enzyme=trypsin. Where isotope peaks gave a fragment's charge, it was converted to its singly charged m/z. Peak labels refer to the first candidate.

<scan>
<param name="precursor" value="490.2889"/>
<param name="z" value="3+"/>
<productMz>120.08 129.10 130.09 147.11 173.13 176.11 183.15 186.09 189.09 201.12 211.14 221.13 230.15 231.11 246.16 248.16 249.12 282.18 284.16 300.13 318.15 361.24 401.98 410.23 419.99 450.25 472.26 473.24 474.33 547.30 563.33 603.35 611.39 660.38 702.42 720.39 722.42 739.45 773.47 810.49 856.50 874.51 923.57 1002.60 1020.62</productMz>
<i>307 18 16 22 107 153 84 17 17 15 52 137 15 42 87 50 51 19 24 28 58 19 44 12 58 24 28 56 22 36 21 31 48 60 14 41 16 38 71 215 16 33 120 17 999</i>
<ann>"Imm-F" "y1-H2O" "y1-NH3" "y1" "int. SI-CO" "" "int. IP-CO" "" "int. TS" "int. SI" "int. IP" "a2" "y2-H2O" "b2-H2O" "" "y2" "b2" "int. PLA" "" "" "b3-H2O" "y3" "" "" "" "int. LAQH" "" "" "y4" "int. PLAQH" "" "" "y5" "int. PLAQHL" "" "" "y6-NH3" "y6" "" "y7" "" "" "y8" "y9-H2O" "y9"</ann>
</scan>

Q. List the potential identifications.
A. FTSIPLAQHLLTK (confidence 99%)

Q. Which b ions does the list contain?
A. b2.

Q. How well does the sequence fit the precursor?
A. That is an error of -0.1 ppm, since the calculated m/z is 490.2889.